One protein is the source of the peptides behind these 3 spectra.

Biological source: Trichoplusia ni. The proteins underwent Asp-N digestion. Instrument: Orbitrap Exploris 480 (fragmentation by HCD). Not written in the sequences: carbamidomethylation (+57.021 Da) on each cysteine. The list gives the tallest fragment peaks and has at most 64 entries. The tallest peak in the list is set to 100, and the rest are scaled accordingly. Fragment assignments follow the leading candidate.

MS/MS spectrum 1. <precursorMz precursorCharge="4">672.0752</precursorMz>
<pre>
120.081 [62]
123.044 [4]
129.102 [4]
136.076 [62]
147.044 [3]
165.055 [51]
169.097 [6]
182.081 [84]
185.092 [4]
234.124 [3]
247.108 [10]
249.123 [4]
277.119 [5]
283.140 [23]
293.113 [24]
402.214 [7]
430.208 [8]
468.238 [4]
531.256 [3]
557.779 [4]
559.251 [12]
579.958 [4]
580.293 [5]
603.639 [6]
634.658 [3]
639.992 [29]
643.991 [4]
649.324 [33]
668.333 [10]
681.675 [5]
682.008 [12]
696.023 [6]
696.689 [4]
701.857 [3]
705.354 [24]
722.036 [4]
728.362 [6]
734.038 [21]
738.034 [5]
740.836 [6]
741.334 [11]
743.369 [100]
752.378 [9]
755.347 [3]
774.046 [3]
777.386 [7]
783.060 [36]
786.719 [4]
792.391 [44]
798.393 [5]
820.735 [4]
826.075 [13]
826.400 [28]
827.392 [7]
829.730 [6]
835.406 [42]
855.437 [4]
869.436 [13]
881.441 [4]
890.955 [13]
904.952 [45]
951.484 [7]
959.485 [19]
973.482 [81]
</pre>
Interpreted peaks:
120.081: F immonium
136.076: Y immonium
169.097: internal AP
182.081: y1
185.092: b2
249.123: internal FE-CO
277.119: internal FE
283.140: internal PAN
293.113: y2-H2O
430.208: internal PANF
559.251: internal PANFE
579.958: b18³⁺
580.293: b18³⁺ M+1
603.639: b19³⁺
649.324: b20³⁺
668.333: b14²⁺
681.675: b21³⁺
705.354: b22³⁺
743.369: b23³⁺
752.378: b16²⁺
755.347: b7
792.391: b24³⁺
835.406: b25³⁺
869.436: b18²⁺
904.952: b19²⁺
973.482: b20²⁺
Putative IDs:
1) [+42.0106]-AAPMREGAPAGGARPAPHAHPANFEY (prob. 99%)

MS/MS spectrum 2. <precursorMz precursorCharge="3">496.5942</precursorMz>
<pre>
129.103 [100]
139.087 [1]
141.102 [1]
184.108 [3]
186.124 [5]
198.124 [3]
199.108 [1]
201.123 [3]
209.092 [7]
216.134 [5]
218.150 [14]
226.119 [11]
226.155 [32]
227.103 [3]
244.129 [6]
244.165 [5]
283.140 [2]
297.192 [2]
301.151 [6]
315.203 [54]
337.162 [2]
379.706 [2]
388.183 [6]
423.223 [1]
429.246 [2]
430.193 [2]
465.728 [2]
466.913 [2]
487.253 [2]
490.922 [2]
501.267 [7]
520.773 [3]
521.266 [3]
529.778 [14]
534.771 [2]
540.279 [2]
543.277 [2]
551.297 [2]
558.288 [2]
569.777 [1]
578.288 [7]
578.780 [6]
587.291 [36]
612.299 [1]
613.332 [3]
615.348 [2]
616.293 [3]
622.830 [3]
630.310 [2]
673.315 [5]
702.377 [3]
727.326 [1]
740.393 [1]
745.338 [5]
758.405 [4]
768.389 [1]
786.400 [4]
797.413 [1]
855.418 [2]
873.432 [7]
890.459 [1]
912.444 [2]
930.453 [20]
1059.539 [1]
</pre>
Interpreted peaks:
186.124: internal KG
201.123: y2-NH3
216.134: a2
218.150: y2
226.119: b2-H2O
226.155: internal PK
227.103: b2-NH3
244.129: b2
283.140: b3-H2O
297.192: y3-H2O
301.151: b3
315.203: y3
337.162: b6²⁺
388.183: internal SKGD
429.246: b4
430.193: internal GKED
487.253: y5
490.922: prec-NH3³⁺
501.267: b9²⁺
520.773: b10-H2O²⁺
521.266: b10-NH3²⁺
529.778: b10²⁺
540.279: b5-H2O
558.288: b5
578.288: b11-H2O²⁺
578.780: b11-NH3²⁺
587.291: b11²⁺
615.348: y6
622.830: y12²⁺
673.315: b6
702.377: y7
758.405: a7
768.389: b7-H2O
786.400: b7
855.418: b8-H2O
873.432: b8
1059.539: y10
Putative IDs:
1) DKGKEDLSKGDPKA (prob. 99%)

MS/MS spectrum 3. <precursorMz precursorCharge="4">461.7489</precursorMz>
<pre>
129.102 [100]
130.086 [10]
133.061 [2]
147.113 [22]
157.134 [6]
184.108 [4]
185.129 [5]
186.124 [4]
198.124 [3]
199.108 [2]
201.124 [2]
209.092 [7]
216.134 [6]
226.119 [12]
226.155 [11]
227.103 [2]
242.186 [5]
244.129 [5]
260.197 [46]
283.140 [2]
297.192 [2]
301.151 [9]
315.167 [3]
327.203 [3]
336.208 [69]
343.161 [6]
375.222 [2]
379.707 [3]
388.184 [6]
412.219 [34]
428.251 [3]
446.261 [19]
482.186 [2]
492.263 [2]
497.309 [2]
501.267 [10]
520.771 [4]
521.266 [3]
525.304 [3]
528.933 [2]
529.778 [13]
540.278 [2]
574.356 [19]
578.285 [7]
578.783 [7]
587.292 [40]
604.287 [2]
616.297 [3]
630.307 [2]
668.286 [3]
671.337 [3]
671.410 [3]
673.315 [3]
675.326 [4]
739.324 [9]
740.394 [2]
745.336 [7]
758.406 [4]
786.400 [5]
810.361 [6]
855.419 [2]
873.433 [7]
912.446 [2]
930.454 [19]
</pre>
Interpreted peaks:
129.102: y1-H2O
130.086: y1-NH3
147.113: y1
186.124: internal KG
201.124: internal LS
216.134: a2
226.119: b2-H2O
226.155: internal PK
227.103: b2-NH3
242.186: y2-H2O
244.129: b2
260.197: y2
283.140: b3-H2O
297.192: internal PKA
301.151: b3
315.167: internal GKE
327.203: y6-H2O²⁺
336.208: y6²⁺
375.222: y3
388.184: internal SKGD
412.219: b4-NH3
428.251: y4-H2O
446.261: y4
492.263: b9-H2O²⁺
501.267: b9²⁺
520.771: b10-H2O²⁺
521.266: b10-NH3²⁺
525.304: internal PKADL
528.933: b15³⁺
529.778: b10²⁺
540.278: b5-H2O
574.356: y5
578.285: b11-H2O²⁺
578.783: b11-NH3²⁺
587.292: b11²⁺
671.410: y6
673.315: b6
758.406: a7
786.400: b7
855.419: b8-H2O
873.433: b8
Putative IDs:
1) DKGKEDLSKGDPKADLK (prob. 99%)

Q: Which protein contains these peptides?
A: Zinc finger protein 608-like isoform X1 (LOC113505134, A0A7E5WT87).

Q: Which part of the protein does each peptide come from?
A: AAPMREGAPAGGARPAPHAHPANFEY (2-27), DKGKEDLSKGDPKA (664-677), DKGKEDLSKGDPKADLK (664-680).

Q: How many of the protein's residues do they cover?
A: 4% of the sequence (43 out of 1025 residues).